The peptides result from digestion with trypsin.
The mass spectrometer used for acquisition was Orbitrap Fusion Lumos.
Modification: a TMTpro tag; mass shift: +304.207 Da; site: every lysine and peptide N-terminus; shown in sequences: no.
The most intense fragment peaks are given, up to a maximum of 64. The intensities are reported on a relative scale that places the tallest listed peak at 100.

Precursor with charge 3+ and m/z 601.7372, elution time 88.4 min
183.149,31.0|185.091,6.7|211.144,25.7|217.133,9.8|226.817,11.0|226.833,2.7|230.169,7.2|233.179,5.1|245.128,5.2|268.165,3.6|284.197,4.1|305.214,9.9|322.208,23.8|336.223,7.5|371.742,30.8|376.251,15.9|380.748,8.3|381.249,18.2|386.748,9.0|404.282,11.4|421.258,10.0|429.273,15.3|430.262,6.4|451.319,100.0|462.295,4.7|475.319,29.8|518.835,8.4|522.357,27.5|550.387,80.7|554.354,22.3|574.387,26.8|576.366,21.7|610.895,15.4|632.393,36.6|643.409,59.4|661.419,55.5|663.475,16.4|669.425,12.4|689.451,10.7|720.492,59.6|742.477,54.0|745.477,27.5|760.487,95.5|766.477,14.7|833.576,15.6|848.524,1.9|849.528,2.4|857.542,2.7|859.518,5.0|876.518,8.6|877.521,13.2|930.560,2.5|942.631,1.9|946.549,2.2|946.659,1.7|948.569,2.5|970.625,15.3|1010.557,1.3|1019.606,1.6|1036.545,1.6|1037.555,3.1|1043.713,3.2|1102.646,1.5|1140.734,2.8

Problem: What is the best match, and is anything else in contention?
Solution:
1. AVVSVPIIGIVK (almost certain)

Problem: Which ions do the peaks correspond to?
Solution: {"y1": 451.319, "y2": 550.387, "y3": 663.475, "y4": 720.492, "y5": 833.576, "y6": 946.659, "y7": 1043.713, "y7++": 522.357, "b1": 376.251, "b2": 475.319, "b3": 574.387, "b4": 661.419, "b5": 760.487, "b6": 857.542, "b7": 970.625, "b9": 1140.734, "b4-H2O": 643.409, "b5-H2O": 742.477, "a7": 942.631, "internal-PI-CO": 183.149, "internal-PI": 211.144, "internal-IIG": 284.197, "internal-PIIG": 381.249, "whole tag": 305.214}

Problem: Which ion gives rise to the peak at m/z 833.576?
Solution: Peak m/z 833.576 -> y5: the last 5 residues (IGIVK), charge 1+.

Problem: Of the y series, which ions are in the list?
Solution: y1, y2, y3, y4, y5, y6 and y7.